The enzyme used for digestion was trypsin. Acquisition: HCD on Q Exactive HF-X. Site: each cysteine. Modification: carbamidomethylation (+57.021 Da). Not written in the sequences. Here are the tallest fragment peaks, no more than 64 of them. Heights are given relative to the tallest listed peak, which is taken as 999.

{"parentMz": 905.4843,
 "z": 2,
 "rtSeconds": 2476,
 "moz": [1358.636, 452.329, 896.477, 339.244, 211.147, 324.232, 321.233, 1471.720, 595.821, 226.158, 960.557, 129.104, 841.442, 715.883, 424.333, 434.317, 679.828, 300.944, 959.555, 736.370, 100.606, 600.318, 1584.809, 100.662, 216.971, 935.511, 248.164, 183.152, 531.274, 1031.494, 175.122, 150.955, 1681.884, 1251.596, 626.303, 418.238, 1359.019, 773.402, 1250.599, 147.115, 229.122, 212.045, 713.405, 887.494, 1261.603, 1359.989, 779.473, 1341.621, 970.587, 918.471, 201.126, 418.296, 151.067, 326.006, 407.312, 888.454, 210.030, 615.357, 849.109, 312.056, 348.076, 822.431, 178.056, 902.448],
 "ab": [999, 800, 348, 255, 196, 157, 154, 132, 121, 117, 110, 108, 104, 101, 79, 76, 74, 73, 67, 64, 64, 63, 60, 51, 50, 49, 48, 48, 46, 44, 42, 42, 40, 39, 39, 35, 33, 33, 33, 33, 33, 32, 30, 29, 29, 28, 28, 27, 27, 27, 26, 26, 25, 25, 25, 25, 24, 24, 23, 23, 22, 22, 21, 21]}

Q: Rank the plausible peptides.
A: KPIIPTEEELEQNNR
ID confidence: 99%

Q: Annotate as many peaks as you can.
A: 175.122 is y1, 183.152 is int(PI-28), 211.147 is int(PI), 226.158 is b2, 321.233 is b3-18, 324.232 is int(PII), 339.244 is b3, 424.333 is a4, 434.317 is b4-18, 452.329 is b4, 531.274 is y4, 679.828 is y11(2+), 736.370 is y12(2+), 773.402 is y6, 779.473 is b7, 841.442 is y14(2+), 896.477 is parent-18(2+), 902.448 is y7, 1031.494 is y8, 1341.621 is y11-17, 1358.636 is y11, 1471.720 is y12, 1584.809 is y13

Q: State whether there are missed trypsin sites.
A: Zero missed sites.

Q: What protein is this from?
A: Ribosomal RNA small subunit methyltransferase H (rsmH, A0AAW9KAJ0, Carnobacterium maltaromaticum), residues 288 to 302.

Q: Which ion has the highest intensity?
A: The peak at m/z 1358.636 belongs to y11, i.e. the last 11 residues (PTEEELEQNNR), charge 1+.